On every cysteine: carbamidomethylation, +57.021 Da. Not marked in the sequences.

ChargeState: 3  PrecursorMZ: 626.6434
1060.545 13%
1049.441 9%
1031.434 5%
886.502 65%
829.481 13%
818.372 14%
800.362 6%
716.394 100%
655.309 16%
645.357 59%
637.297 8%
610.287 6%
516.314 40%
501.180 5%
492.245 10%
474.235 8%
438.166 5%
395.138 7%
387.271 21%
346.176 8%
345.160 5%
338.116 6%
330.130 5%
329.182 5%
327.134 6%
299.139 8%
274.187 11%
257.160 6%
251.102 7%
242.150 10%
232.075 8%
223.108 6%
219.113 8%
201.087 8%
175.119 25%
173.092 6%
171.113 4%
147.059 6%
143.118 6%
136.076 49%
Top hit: no peptide assigned
Neutral mass: 1876.908 Da

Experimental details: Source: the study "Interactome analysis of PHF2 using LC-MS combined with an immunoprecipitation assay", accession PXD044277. Sample origin: Homo sapiens. Conditions of this sample: strain: HepG2; material: cells; genotype: overexpression of Flag/SBP-tagged PHF2; extract: streptavidin affinity pull-down; treatment: bait: Flag/SBP-PHF2. Proteins were proteolysed with trypsin. MS2 spectra: HCD, acquired on Q Exactive.